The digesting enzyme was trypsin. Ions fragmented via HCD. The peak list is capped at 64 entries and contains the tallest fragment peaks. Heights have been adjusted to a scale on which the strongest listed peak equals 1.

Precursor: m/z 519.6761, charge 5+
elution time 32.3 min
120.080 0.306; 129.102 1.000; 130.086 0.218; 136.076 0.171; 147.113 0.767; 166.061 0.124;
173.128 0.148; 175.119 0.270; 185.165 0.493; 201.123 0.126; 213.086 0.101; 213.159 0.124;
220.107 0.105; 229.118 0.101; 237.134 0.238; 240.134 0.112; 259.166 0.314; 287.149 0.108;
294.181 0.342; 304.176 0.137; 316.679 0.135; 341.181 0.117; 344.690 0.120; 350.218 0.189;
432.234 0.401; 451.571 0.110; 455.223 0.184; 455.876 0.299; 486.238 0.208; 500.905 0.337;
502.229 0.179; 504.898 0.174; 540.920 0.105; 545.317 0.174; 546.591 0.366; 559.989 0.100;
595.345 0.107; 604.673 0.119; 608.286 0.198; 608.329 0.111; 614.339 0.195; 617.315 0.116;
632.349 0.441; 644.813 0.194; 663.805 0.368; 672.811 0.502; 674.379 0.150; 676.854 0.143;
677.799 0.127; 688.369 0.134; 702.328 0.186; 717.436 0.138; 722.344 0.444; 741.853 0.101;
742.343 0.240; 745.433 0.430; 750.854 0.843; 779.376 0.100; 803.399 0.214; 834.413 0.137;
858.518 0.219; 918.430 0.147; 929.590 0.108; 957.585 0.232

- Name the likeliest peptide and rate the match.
  FRQLSILVHPDKNQDDADRAQK
Assignment confidence: very strong, 99%
Close rivals: none

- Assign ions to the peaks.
  147.113 -> y1 +K; 688.369 -> y6; 344.690 -> y6^2; 803.399 -> y7 +D; 918.430 -> y8 +D; 644.813 -> y11^2 +KNQ; 702.328 -> y12^2 +D; 750.854 -> y13^2 +P; 500.905 -> y13^3; 546.591 -> y14^3 +H; 304.176 -> b2 +FR; 432.234 -> b3 +Q; 545.317 -> b4 +L; 632.349 -> b5 +S; 316.679 -> b5^2; 745.433 -> b6 +I; 858.518 -> b7 +L; 957.585 -> b8 +V; 129.102 -> y1-H2O; 130.086 -> y1-NH3; 741.853 -> y13-H2O^2; 742.343 -> y13-NH3^2; 287.149 -> b2-NH3; 614.339 -> b5-H2O; 717.436 -> a6; 929.590 -> a8; 173.128 -> int LS-CO; 185.165 -> int LV-CO; 201.123 -> int LS; 213.086 -> int PD; 213.159 -> int LV; 237.134 -> int VH; 341.181 -> int PDK; 350.218 -> int LVH; 455.223 -> int PDKN; 120.080 -> immonium F

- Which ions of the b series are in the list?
  b2, b3, b4, b5, b6, b7 and b8.

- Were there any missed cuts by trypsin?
  3 skipped, after R2, K12 and R19.

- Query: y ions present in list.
  y1, y6, y7, y8, y11, y12, y13 and y14.